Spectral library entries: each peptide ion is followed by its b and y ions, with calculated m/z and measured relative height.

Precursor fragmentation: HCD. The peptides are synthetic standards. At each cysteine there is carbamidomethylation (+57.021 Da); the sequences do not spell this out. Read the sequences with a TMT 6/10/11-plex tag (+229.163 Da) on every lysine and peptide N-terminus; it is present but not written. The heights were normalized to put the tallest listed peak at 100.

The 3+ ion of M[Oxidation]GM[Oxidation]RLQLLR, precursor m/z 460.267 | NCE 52
175.119		100 y1
288.203		18 y2
377.206		3 b1
399.769		8 y6²⁺
401.287		22 y3
434.227		5 b2
529.346		27 y4
642.430		20 y5

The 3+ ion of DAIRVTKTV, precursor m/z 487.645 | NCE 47
118.086		3 y1
219.134		9 y2
343.213		19 b4²⁺
345.197		64 b1
416.234		100 b2
443.271		3 b6²⁺
466.808		1 y6²⁺
529.318		31 b3
558.869		10 y8²⁺
576.392		11 y3
677.440		16 y4
776.508		7 y5
885.536		4 b6

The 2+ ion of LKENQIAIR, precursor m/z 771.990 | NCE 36
175.119		85 y1
288.203		7 y2
343.254		16 b1
359.240		10 y3
536.332		67 b5²⁺
592.874		55 b6²⁺
600.383		7 y5
600.867		9 y8²⁺
628.392		100 b7²⁺
684.934		35 b8²⁺
700.512		13 b2
714.426		32 y6
829.555		14 b3
843.468		15 y7
943.598		6 b4
1071.656		17 b5
1184.740		17 b6
1200.726		26 y8
1255.777		31 b7
1368.861		42 b8

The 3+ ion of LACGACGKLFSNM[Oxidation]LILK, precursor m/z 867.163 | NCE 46
343.254		100 b1
376.276		99 y1
414.291		50 b2
489.360		69 y2
574.322		26 b3
602.444		24 y3
631.344		30 b4
638.849		33 b8²⁺
695.391		16 b9²⁺
702.381		25 b5
715.528		11 y4
768.925		14 b10²⁺
812.441		8 b11²⁺
862.411		17 b6
869.463		29 b12²⁺
919.433		10 b7
1093.599		5 y15²⁺

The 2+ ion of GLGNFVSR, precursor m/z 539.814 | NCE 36
175.119		65 y1
262.151		12 y2
287.192		16 b1
361.219		8 y3
400.276		17 b2
457.297		14 b3
508.288		8 y4
571.340		100 b4
622.331		6 y5
679.352		21 y6
718.409		98 b5
792.436		12 y7
817.477		39 b6
904.509		26 b7